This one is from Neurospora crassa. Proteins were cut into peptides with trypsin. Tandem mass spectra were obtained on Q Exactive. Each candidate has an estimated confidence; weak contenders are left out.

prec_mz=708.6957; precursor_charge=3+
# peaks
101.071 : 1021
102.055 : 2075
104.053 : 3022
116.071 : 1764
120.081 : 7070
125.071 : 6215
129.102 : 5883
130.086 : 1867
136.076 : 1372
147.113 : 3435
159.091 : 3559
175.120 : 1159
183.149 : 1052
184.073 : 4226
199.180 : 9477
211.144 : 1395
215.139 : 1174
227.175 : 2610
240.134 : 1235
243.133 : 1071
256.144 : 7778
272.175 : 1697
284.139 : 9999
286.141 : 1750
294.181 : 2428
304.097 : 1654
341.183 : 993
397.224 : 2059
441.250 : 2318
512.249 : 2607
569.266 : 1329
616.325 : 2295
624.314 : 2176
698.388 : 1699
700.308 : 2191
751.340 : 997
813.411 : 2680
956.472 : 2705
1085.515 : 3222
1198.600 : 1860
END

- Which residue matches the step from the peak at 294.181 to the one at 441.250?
  A difference of 147.069 is observed; it matches phenylalanine (F), residue mass 147.068.

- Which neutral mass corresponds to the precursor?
  Using (m/z − 1.00728) × 3, the mass is 2123.065 Da.

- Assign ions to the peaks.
  147.113 [y1], 294.181 [y2], 441.250 [y3], 698.388 [y5], 813.411 [y6], 956.472 [y7], 1085.515 [y8], 1198.600 [y9], 751.340 [y12(2+)], 227.175 [b2], 129.102 [y1-H2O], 130.086 [y1-NH3], 341.183 [y5-NH3(2+)], 199.180 [a2], 183.149 [internal LP-CO], 211.144 [internal LP], 215.139 [internal LE-CO], 243.133 [internal LE], 256.144 [internal PW-CO], 284.139 [internal PW], 286.141 [internal LDG], 304.097 [internal DGM], 397.224 [internal LPW], 512.249 [internal PWLD], 700.308 [internal PWLDGM], 102.055 [immonium E], 104.053 [immonium M], 120.081 [immonium F], 159.091 [immonium W]

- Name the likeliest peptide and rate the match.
  1. LLPWLDGMLEE(me)DEKFFK	85%

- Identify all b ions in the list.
  b2.